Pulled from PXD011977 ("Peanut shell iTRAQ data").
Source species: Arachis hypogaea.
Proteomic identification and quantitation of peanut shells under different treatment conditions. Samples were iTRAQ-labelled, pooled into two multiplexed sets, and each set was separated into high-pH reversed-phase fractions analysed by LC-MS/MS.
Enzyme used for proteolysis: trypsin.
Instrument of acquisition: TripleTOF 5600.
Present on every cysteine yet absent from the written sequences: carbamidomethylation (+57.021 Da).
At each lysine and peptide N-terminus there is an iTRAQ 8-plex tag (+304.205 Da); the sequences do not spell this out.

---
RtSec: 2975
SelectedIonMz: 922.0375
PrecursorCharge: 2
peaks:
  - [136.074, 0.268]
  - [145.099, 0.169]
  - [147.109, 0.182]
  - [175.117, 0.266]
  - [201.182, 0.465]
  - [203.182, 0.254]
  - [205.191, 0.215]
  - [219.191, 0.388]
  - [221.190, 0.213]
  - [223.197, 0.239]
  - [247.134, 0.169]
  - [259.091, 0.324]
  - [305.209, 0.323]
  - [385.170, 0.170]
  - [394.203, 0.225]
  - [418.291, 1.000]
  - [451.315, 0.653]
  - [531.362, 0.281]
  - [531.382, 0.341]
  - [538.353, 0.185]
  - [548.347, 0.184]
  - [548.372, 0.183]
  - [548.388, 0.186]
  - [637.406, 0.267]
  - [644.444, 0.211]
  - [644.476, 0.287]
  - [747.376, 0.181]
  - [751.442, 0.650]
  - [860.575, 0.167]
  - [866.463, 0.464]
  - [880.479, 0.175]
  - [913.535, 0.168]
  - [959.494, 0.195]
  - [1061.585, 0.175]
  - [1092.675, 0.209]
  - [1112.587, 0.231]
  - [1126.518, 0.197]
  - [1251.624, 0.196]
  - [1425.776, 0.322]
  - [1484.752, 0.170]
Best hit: LILSFVN(+0.98)NWK [good, 90%]
Elemental formula: C74[13C]14H139N19[15N]2O21; Mass error: -14.1 ppm; Matched intensity: 38%; Bond coverage: 8 of 9; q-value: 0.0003; Neutral mass: 1842.060 Da; Residues whose order the peaks leave open: F5-V6
Peaks accounted for:
| m/z | ion |
|---|---|
| 418.291 | b1 |
| 451.315 | y1 |
| 531.382 | b2 |
| 637.406 | y2 |
| 644.476 | b3 |
| 751.442 | y3 |
| 866.463 | y4 |
| 913.535 | prec-NH3^2 |
| 1092.675 | b7 |
| 1112.587 | y6 |